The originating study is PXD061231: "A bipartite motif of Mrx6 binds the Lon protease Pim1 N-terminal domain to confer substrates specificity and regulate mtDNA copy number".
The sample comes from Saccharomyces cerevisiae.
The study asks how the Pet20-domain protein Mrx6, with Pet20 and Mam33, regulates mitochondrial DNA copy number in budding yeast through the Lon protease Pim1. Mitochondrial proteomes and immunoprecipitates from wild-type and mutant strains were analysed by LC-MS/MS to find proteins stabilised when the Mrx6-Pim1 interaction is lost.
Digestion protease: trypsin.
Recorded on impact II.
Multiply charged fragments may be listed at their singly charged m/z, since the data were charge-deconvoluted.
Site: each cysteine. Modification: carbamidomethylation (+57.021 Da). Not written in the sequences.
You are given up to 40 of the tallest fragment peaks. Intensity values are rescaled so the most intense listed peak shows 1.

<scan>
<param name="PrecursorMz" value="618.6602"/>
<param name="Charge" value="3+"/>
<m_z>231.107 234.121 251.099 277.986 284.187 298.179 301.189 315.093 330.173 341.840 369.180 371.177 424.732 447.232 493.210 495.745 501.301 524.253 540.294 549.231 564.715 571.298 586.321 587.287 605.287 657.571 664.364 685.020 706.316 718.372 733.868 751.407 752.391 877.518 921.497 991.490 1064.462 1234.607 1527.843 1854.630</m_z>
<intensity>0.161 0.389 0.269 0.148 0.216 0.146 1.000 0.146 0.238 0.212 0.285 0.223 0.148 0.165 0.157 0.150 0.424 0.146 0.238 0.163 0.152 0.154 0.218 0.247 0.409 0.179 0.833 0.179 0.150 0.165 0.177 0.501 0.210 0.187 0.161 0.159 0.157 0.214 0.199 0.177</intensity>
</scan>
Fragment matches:
* 301.189 = y3 +PGK
* 501.301 = y5 +SL
* 664.364 = y6 +Y
* 751.407 = y7 +S
* 921.497 = y9 +GL
* 540.294 = y11²⁺ +TG
* 605.287 = b5
* 718.372 = b6 +I
* 587.287 = b5-H2O
* 234.121 = a2
What it could be:
* FNTEIIGTGGLSYSLPGK: 0.90
Modifications: none | Formula: C84H132N20O27 | Mass error: +0.9 ppm | Explained intensity: 44% | Backbone bonds with an ion: 8 of 17 | Protein match: Small ribosomal subunit protein bS1m (MRP51, Q02950) | Organism: Saccharomyces cerevisiae | Measured neutral mass: 1852.959 Da | Residues whose order the peaks leave open: F1-I5, T8-G9, G10-L11, S14-L15, P16-K18